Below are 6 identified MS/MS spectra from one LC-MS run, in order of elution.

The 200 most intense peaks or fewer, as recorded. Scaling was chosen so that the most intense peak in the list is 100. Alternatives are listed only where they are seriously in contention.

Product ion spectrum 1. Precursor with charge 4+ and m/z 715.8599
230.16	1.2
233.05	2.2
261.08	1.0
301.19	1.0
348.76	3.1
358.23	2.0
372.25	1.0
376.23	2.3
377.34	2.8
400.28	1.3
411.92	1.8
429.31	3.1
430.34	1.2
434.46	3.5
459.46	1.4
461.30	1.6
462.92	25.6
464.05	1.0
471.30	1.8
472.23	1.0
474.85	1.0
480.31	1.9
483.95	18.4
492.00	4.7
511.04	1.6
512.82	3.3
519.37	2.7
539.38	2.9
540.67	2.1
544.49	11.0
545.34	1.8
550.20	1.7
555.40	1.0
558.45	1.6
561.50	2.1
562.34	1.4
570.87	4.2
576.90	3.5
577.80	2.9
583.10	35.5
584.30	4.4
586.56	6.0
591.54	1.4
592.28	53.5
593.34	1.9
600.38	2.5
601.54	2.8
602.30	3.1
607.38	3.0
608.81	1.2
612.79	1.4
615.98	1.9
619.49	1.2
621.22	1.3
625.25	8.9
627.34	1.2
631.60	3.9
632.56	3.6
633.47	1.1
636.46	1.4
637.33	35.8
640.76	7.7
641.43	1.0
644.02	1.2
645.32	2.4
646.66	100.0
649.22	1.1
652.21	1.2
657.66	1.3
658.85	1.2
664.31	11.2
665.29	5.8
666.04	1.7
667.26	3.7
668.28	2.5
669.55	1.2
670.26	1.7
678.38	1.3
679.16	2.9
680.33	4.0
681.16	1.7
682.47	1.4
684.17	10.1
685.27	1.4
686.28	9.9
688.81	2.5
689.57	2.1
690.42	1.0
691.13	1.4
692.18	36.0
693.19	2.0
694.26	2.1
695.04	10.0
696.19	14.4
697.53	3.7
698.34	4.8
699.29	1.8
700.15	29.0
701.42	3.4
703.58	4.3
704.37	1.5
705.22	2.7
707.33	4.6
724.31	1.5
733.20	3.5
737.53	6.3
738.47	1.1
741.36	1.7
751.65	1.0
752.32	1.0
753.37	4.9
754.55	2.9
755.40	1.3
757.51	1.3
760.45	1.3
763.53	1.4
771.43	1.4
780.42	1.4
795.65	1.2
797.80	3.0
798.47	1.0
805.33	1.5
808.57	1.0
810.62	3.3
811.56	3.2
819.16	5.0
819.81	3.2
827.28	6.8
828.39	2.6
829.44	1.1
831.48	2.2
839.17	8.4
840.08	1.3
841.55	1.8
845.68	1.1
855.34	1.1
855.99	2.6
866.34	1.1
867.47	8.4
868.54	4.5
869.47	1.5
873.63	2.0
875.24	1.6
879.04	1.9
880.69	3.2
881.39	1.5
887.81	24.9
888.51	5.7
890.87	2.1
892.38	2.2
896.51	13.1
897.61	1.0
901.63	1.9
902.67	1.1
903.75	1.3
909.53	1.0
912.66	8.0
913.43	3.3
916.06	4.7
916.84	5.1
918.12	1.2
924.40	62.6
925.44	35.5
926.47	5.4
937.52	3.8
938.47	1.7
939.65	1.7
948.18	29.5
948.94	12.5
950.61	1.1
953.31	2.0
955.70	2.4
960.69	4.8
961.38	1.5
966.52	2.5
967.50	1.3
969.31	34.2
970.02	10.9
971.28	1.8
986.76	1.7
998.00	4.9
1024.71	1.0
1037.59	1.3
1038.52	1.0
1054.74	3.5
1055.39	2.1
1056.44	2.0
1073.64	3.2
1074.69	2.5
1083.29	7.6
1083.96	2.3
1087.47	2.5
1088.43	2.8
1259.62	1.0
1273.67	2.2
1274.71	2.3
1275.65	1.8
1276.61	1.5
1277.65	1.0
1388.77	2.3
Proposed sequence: (tmt)-AAGPGLGNVAM(ox)GPR(me)QHYPYGGPYDR 85%
PTMs: a TMT 6/10/11-plex tag on the N-terminus, oxidation on M11 and methylation on R14 | Chemical formula: C124[13C]4H191N36[15N]O36S | Calculated mass: 2859.4078 Da | Stretches of unproven order: A1-G3, P4-N8, G12-H16, G20-D24
Fragment annotation: 429.31 -> b3, 430.34 -> b3 isotope, 462.92 -> y8++, 483.95 -> b9++, 544.49 -> y9++, 592.28 -> b16+++, 646.66 -> b17+++, 664.31 -> y6, 665.29 -> y6 isotope, 827.28 -> y7, 828.39 -> y7 isotope, 839.17 -> y14++, 867.47 -> b8, 868.54 -> b8 isotope, 887.81 -> b16++, 896.51 -> b24+++, 912.66 -> y15++, 924.40 -> y8, 925.44 -> y8 isotope, 948.18 -> y16++, 966.52 -> b9, 967.50 -> b9 isotope, 969.31 -> b17++, 1087.47 -> y9

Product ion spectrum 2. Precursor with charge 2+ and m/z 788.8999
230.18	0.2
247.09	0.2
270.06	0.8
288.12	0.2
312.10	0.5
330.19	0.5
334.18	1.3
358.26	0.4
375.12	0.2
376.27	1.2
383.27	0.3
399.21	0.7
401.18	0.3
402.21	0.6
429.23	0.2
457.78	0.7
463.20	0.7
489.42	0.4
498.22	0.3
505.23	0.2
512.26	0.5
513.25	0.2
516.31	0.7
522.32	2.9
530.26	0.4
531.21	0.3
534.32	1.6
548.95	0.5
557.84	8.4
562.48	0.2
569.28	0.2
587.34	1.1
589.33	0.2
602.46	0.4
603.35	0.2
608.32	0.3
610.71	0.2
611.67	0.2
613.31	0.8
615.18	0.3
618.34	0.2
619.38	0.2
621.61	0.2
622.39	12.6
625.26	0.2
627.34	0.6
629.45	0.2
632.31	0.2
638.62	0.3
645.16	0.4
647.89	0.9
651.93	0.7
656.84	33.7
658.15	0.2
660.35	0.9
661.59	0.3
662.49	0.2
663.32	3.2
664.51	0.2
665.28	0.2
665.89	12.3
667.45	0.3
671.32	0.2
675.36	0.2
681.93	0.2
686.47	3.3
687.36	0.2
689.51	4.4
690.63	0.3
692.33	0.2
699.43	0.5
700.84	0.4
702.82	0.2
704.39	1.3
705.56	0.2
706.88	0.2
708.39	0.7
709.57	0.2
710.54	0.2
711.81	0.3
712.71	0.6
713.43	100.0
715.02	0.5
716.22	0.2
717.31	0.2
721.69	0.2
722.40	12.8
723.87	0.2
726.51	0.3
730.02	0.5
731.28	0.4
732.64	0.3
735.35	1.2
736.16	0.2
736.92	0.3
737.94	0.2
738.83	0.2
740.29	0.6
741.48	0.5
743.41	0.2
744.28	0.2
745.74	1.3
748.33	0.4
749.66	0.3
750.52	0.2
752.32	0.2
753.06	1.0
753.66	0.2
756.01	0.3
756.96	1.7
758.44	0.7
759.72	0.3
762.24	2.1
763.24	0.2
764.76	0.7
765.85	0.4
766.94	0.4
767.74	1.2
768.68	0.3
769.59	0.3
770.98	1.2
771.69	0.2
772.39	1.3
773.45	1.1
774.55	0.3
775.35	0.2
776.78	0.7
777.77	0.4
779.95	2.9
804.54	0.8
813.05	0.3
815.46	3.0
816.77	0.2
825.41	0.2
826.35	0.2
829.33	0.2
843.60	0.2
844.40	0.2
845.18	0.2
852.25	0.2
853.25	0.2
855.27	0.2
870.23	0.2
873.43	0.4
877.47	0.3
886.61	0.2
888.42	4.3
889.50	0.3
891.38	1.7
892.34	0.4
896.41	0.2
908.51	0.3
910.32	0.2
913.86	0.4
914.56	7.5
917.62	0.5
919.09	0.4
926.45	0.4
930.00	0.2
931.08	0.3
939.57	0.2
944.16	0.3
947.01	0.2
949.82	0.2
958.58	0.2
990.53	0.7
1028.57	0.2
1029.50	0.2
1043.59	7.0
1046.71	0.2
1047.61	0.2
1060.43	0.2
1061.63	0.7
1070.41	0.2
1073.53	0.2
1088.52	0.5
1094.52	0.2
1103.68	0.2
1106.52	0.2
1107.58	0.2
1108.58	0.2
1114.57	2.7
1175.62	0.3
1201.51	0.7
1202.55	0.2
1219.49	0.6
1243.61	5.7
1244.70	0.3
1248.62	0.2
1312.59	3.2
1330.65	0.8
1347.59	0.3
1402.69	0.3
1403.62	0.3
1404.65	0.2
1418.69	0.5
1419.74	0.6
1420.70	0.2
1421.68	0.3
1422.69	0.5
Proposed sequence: (tmt)-QGTAVEVEAESLD 90%
PTMs: a TMT 6/10/11-plex tag on the N-terminus | Chemical formula: C63[13C]4H110N15[15N]O27 | Calculated mass: 1575.7831 Da | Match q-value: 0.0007 | Stretches of unproven order: Q1-V5, S11-D13
Fragment annotation: 663.32 -> y6, 664.51 -> y6 isotope, 686.47 -> b5, 687.36 -> b5 isotope, 762.24 -> y7, 763.24 -> y7 isotope, 779.95 -> precursor-H2O++, 815.46 -> b6, 914.56 -> b7, 1043.59 -> b8, 1114.57 -> b9, 1243.61 -> b10, 1244.70 -> b10 isotope, 1312.59 -> b11-H2O

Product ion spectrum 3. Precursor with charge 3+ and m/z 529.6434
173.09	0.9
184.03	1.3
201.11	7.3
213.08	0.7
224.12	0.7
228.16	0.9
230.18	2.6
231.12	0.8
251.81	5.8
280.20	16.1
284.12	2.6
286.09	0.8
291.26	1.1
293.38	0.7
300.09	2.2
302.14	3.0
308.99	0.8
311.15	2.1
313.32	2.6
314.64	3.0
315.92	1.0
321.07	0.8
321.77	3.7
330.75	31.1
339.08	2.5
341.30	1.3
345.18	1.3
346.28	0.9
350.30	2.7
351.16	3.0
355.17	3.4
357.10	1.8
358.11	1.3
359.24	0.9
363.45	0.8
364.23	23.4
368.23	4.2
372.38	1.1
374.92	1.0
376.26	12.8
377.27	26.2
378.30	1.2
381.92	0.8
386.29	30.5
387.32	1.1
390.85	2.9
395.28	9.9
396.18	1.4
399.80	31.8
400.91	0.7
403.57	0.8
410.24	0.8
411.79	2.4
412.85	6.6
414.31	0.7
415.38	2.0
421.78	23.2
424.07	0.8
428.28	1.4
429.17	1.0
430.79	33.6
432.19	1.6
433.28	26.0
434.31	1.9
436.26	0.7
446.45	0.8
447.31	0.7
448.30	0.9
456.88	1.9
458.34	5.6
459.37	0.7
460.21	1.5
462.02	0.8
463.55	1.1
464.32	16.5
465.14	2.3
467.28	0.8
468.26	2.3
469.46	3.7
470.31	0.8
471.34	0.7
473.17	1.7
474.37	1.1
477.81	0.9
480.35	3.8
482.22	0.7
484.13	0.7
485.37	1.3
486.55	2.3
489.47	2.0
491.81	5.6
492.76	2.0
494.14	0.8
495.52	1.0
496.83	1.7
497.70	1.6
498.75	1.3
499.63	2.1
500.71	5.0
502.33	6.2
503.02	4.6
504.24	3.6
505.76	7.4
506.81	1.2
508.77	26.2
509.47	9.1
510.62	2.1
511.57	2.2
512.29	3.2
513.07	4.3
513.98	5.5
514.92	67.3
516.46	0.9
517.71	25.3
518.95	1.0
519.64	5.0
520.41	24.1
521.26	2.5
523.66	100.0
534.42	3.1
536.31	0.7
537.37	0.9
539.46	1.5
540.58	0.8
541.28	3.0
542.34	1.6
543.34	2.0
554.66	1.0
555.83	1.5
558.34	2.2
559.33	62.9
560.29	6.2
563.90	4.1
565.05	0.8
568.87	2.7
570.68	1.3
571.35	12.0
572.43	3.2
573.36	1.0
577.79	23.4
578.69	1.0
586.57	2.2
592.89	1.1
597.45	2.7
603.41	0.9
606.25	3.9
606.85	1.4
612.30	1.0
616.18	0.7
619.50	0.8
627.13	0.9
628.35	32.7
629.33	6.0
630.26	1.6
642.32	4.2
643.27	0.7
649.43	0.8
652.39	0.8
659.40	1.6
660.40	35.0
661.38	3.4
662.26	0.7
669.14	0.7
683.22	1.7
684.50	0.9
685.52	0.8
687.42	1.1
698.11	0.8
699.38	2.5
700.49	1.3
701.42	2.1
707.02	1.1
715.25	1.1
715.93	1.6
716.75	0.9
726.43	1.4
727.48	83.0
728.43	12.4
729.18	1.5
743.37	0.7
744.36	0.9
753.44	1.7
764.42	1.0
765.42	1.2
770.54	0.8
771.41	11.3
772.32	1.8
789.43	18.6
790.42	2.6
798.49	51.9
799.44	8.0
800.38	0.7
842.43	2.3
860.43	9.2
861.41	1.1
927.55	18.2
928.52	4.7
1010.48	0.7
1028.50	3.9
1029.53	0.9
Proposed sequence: (tmt)-DIIGVAETGS(-h2o)GK(tmt) 85%
PTMs: a TMT 6/10/11-plex tag on the N-terminus, dehydration on S10 and a TMT 6/10/11-plex tag on K12 | Chemical formula: C64[13C]8H121N15[15N]2O22 | Calculated mass: 1585.9081 Da | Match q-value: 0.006 | Stretches of unproven order: D1-I2
Fragment annotation: 280.20 -> y4++, 330.75 -> y5++, 364.23 -> b5++, 376.26 -> y1, 395.28 -> y6++, 399.80 -> b6++, 421.78 -> y7-H2O++, 430.79 -> y7++, 433.28 -> y2, 434.31 -> y2 isotope, 458.34 -> b2, 459.37 -> b2 isotope, 464.32 -> b7++, 480.35 -> y8++, 502.33 -> y3, 508.77 -> y9++, 514.92 -> b8++, 523.66 -> precursor-H2O+++, 559.33 -> y4, 560.29 -> y4 isotope, 571.35 -> b3, 572.43 -> b3 isotope, 577.79 -> b10++, 628.35 -> b4, 629.33 -> b4 isotope, 660.40 -> y5, 661.38 -> y5 isotope, 727.48 -> b5, 728.43 -> b5 isotope, 771.41 -> y6-H2O, 772.32 -> y6-H2O isotope, 789.43 -> y6, 790.42 -> y6 isotope, 798.49 -> b6, 799.44 -> b6 isotope, 860.43 -> y7, 861.41 -> y7 isotope, 927.55 -> b7, 928.52 -> b7 isotope, 1028.50 -> b8, 1029.53 -> b8 isotope

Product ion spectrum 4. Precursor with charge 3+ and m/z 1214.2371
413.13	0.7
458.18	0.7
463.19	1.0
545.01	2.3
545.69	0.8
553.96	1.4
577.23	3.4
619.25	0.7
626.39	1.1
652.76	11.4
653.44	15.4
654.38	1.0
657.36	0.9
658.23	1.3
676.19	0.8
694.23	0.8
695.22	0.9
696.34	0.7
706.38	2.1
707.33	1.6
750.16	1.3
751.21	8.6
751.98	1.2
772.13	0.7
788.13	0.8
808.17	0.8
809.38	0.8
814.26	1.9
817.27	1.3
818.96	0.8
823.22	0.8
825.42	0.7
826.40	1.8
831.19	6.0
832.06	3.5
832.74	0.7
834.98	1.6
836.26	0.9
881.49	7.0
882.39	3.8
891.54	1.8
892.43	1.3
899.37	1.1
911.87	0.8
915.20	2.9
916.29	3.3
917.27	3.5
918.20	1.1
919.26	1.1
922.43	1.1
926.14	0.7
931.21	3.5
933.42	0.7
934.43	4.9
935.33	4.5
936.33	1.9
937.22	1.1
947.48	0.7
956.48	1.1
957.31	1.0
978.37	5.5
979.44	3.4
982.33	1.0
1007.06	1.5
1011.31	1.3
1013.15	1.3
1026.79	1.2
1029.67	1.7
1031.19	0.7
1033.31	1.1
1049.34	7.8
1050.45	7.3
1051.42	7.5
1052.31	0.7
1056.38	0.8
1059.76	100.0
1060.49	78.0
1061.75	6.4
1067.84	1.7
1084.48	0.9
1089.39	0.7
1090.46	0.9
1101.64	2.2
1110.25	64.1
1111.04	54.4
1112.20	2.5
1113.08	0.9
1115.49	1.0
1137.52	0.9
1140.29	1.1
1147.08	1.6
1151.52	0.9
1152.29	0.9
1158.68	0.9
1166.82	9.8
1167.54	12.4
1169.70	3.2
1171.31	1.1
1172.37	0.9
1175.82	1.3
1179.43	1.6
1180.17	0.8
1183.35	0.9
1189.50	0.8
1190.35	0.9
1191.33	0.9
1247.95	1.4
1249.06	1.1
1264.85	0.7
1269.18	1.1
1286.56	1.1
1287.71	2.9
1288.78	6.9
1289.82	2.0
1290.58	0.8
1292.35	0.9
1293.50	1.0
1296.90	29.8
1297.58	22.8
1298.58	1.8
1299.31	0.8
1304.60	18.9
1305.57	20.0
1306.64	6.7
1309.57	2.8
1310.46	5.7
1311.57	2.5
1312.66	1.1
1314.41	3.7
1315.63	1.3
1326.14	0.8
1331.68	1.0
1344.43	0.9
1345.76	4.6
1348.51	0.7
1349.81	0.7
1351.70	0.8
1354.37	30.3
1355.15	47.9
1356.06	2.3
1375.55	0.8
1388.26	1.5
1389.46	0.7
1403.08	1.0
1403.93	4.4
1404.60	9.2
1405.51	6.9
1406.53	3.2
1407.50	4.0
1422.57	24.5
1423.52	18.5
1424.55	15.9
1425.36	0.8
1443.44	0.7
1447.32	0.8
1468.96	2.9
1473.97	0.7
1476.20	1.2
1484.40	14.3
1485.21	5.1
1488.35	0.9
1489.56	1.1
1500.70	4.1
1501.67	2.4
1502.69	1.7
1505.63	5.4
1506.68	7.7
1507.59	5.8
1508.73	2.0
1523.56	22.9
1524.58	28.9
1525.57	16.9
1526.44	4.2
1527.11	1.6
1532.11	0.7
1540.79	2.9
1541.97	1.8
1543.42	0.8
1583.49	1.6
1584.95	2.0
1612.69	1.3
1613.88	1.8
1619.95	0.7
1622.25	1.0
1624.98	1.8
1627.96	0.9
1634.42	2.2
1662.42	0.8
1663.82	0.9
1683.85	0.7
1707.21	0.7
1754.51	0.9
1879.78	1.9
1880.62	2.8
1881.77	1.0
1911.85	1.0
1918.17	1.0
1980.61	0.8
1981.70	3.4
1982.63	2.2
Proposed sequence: NLC(cam)SSLC(cam)VDPYLTPC(cam)VTC(cam)PVPTQSGQENSK(tmt) 99%
PTMs: carbamidomethylation on C3, carbamidomethylation on C7, carbamidomethylation on C15, carbamidomethylation on C18 and a TMT 6/10/11-plex tag on K30 | Chemical formula: C149[13C]4H247N40[15N]O53S4 | Calculated mass: 3639.6880 Da | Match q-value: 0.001 | Stretches of unproven order: N1-V8, P10-Y11, P14-V16, T17-C18, P19-V20, P21-Q23, S24-Q26, N28-K30
Fragment annotation: 577.23 -> y3, 652.76 -> y10++, 706.38 -> y4, 751.21 -> y12++, 881.49 -> y14++, 916.29 -> b8-H2O, 917.27 -> b8-NH3, 918.20 -> b8-NH3 isotope, 934.43 -> b8, 978.37 -> y7, 979.44 -> y7 isotope, 1049.34 -> b9, 1059.76 -> y17++, 1110.25 -> y18++, 1166.82 -> y19++, 1296.90 -> y21++, 1304.60 -> y10, 1309.57 -> b11, 1354.37 -> y22++, 1404.60 -> b12-H2O or b25++, 1422.57 -> b12, 1423.52 -> b12 isotope, 1500.70 -> y12, 1501.67 -> y12 isotope, 1505.63 -> b13-H2O, 1506.68 -> b13-NH3, 1507.59 -> b13-NH3 isotope, 1523.56 -> b13

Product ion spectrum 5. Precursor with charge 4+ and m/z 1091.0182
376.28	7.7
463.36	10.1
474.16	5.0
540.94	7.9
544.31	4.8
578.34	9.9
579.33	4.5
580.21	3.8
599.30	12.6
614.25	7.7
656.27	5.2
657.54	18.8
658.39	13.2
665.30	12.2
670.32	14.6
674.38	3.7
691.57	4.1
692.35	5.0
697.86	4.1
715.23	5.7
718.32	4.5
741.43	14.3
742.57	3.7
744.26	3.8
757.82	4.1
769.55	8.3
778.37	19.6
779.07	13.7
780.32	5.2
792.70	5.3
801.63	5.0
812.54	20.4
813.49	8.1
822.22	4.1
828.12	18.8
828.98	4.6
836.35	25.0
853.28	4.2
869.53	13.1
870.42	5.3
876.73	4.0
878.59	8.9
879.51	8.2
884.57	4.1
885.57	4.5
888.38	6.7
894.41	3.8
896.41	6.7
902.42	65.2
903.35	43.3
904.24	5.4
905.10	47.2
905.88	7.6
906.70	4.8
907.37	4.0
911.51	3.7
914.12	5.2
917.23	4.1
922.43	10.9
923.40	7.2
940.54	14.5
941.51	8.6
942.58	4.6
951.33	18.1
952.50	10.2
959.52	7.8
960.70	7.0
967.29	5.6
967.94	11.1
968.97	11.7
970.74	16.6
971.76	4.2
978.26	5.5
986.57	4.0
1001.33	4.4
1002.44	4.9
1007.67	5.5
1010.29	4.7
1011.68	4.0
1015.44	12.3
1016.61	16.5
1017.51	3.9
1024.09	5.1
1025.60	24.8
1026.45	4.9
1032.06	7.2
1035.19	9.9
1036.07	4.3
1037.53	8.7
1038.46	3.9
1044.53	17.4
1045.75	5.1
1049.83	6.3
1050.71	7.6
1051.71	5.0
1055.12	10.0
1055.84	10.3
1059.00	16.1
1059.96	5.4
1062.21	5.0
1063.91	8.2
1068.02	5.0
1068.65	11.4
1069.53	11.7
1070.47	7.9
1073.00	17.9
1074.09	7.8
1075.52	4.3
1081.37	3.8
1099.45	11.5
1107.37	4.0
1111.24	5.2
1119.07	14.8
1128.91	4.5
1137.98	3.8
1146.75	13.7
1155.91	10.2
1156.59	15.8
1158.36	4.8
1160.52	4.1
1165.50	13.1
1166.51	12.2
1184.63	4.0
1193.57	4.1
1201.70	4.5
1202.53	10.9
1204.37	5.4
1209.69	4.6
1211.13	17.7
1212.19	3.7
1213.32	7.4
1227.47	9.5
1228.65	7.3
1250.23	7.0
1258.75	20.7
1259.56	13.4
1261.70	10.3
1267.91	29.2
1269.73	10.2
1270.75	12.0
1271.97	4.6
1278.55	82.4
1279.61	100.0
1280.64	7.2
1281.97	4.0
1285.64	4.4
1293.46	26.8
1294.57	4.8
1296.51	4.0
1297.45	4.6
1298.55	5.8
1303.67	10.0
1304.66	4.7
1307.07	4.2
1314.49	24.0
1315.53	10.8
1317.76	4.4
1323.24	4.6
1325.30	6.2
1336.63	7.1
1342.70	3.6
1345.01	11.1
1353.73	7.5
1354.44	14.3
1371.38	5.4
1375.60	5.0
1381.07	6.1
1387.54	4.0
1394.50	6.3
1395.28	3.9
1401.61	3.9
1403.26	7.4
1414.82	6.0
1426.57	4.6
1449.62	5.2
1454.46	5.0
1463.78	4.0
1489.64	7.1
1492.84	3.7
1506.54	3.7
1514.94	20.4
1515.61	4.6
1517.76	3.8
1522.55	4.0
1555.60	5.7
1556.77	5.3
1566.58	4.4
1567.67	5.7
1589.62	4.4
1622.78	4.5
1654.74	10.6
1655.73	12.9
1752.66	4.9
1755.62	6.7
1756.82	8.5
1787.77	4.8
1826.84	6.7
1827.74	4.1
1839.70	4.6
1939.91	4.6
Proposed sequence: (tmt)-QQIAAAQQDDQEVTALEEINC(cam)SSSSISFEN(deam)GNSDSK(tmt) picked at isotope +1 90%
PTMs: a TMT 6/10/11-plex tag on the N-terminus, carbamidomethylation on C21, deamidation on N30 and a TMT 6/10/11-plex tag on K36 | Chemical formula: C173[13C]8H289N47[15N]2O73S | Calculated mass: 4359.0338 Da | Stretches of unproven order: Q1-I3, T14-A15, N20-C21, S22-I26, F28-E29, G31-N32
Fragment annotation: 376.28 -> y1, 463.36 -> y2, 578.34 -> y3, 579.33 -> y3 isotope, 599.30 -> b3, 665.30 -> y4, 670.32 -> b4, 741.43 -> b5, 742.57 -> b5 isotope, 812.54 -> b6, 813.49 -> b6 isotope, 836.35 -> y6, 922.43 -> b7-H2O, 940.54 -> b7, 941.51 -> b7 isotope, 951.33 -> y7, 952.50 -> y7 isotope, 1025.60 -> y17++, 1068.65 -> b8, 1099.45 -> b18++, 1146.75 -> y19++, 1155.91 -> b19++, 1165.50 -> b9-H2O, 1166.51 -> b9-H2O isotope, 1211.13 -> y20++, 1227.47 -> y9, 1228.65 -> y9 isotope, 1267.91 -> y21++, 1293.46 -> b21++, 1298.55 -> b10, 1314.49 -> y10, 1315.53 -> y10 isotope, 1426.57 -> b11, 1514.94 -> b26-H2O++ or y12, 1555.60 -> b12, 1556.77 -> b12 isotope, 1654.74 -> b13, 1655.73 -> b13 isotope, 1826.84 -> b15, 1827.74 -> b15 isotope, 1939.91 -> b16

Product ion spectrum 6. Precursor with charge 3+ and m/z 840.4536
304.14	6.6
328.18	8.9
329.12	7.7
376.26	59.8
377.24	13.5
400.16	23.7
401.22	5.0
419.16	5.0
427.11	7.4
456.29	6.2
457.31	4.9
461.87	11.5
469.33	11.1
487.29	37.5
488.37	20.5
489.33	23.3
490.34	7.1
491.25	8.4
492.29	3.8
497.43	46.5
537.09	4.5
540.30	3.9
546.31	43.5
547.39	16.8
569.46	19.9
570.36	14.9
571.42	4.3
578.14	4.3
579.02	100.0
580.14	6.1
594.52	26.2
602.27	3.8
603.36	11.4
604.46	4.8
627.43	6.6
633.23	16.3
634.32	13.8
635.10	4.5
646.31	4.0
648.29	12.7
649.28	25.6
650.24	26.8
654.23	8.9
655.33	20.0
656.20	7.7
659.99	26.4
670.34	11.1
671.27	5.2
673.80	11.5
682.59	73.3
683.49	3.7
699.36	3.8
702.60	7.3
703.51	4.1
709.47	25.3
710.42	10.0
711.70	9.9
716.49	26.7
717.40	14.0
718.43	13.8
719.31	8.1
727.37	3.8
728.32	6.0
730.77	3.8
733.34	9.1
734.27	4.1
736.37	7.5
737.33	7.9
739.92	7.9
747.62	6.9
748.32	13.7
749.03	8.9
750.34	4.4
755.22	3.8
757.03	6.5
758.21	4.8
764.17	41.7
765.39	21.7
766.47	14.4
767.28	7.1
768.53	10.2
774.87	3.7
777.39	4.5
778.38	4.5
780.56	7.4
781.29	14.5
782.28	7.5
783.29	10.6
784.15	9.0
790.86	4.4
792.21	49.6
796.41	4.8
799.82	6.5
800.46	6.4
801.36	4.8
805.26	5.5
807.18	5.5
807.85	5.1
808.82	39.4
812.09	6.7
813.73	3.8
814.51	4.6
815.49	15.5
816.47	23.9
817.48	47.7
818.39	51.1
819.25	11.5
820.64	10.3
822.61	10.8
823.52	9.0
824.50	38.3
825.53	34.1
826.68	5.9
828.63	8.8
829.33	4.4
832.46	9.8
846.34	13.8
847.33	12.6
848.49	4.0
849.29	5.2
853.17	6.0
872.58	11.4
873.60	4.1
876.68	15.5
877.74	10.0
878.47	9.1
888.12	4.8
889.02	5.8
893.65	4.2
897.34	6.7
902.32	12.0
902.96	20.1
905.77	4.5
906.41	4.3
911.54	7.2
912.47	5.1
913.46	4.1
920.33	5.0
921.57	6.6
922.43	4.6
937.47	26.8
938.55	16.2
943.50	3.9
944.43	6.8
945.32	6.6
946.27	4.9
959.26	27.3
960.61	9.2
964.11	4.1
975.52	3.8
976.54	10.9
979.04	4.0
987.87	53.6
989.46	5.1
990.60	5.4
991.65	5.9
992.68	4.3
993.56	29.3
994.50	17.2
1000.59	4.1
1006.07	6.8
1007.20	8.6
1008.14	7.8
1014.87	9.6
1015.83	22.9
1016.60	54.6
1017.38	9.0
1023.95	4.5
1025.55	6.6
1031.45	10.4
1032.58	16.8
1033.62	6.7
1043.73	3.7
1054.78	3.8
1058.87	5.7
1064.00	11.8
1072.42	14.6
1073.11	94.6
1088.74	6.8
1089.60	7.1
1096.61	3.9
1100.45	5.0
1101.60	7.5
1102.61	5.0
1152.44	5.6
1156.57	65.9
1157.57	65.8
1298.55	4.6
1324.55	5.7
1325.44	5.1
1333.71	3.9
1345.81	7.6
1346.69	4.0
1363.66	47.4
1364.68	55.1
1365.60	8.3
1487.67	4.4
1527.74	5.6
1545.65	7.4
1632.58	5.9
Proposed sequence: (tmt)-VASPPSGPAYPDDVLDYGLK(tmt) 99%
PTMs: a TMT 6/10/11-plex tag on the N-terminus and a TMT 6/10/11-plex tag on K20 | Chemical formula: C110[13C]8H181N23[15N]2O35 | Calculated mass: 2518.3361 Da | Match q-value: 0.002 | Stretches of unproven order: V1-A2, P4-S6, G7-A9, P11-V14
Fragment annotation: 376.26 -> y1, 377.24 -> y1 isotope, 400.16 -> b2, 401.22 -> b2 isotope, 469.33 -> b3-H2O or y6++, 487.29 -> b3, 489.33 -> y2, 490.34 -> y2 isotope, 497.43 -> b9++, 546.31 -> y3, 547.39 -> y3 isotope, 579.02 -> b10++, 682.59 -> y10++, 709.47 -> y4, 710.42 -> y4 isotope, 733.34 -> b13-H2O++, 764.17 -> y11++, 768.53 -> b6, 792.21 -> b14++, 824.50 -> y5, 876.68 -> y14++, 937.47 -> y6, 938.55 -> y6 isotope, 975.52 -> b9-H2O, 987.87 -> b17++, 993.56 -> b9, 994.50 -> b9 isotope, 1007.20 -> b18-H2O++, 1156.57 -> b10, 1363.66 -> y10

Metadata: The sample is from Homo sapiens. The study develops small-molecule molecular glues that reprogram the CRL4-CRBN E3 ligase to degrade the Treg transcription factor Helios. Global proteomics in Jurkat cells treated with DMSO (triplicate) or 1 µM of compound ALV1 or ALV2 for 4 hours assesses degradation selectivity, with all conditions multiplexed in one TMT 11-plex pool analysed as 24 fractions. Urea lysis, reduction/alkylation, methanol/chloroform precipitation, LysC/trypsin digestion, TMT 11-plex labelling, high-pH reversed-phase fractionation into 24 pooled fractions; nanoLC 190 min gradient on Orbitrap Fusion Lumos. Conditions of this sample: run type: fraction series; strain: Jurkat; material: cells; health: T-cell acute lymphoblastic leukemia cell line; time: 4 hours; tmt channels: vehicle (DMSO) x3, ALV1 1 µM, ALV2 1 µM; fraction: 6. The proteins underwent trypsin digestion. Fragmentation was carried out by CID, with Orbitrap Fusion Lumos as the instrument. Expect fragment mass errors of up to 0.5 m/z.